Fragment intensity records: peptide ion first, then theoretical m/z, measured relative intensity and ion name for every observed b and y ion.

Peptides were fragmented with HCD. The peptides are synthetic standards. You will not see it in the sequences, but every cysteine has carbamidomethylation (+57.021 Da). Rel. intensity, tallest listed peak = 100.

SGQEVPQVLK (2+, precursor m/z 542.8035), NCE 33
145.061:14[b2] 147.113:19[y1] 260.197:10[y2] 273.119:16[b3]
292.692:8[y5^2+] 359.265:9[y3] 402.162:18[b4] 470.777:2[y8^2+]
487.324:4[y4] 501.230:5[b5] 584.377:100[y5] 683.445:26[y6]
726.342:1[b7] 812.488:30[y7] 825.410:2[b8]

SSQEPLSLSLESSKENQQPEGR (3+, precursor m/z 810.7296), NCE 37
175.071:17[b2] 175.119:10[y1] 181.095:4[y3^2+] 232.140:39[y2]
303.130:14[b3] 361.183:5[y3] 432.173:13[b4] 458.236:100[y4]
543.270:4[y9^2+] 586.294:22[y5] 586.786:3[y10^2+] 630.302:10[y11^2+]
694.824:7[y12^2+] 714.353:16[y6] 751.366:5[y13^2+] 794.882:13[y14^2+]
828.396:44[y7] 851.424:8[y15^2+] 894.940:15[y16^2+] 951.482:6[y17^2+]
957.438:42[y8] 1000.008:19[y18^2+] 1042.542:2[b10] 1085.533:22[y9]
1171.584:1[b11] 1172.565:29[y10] 1259.597:56[y11] 1388.640:41[y12]
1501.724:22[y13] 1588.756:31[y14] 1701.840:5[y15] 1788.872:8[y16]

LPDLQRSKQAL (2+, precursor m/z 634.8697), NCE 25
132.102:7[y1] 203.139:3[y2] 211.144:4[b2] 326.171:9[b3]
331.198:8[y3] 439.255:3[b4] 469.775:7[b8^2+] 472.288:11[y8^2+]
529.801:16[y9^2+] 533.804:50[b9^2+] 567.314:3[b5] 569.322:67[b10^2+]
578.328:100[y10^2+] 702.426:4[y6] 830.484:7[y7] 938.542:21[b8]
943.568:9[y8] 1058.595:17[y9] 1155.648:4[y10]

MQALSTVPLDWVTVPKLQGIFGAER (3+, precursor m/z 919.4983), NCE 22
175.119:1[y1] 260.106:41[b2] 331.143:46[b3] 444.228:23[b4]
531.260:8[b5] 608.346:5[y11^2+] 632.307:4[b6] 708.404:1[y13^2+]
731.376:11[b7] 850.978:3[y15^2+] 877.453:2[y8] 908.491:8[y16^2+]
1013.560:100[y18^2+] 1063.094:18[y19^2+] 1113.618:25[y20^2+] 1157.134:57[y21^2+]
1213.676:20[y22^2+] 1215.684:6[y11] 1249.194:39[y23^2+] 1313.224:1[y24^2+]
1415.801:1[y13]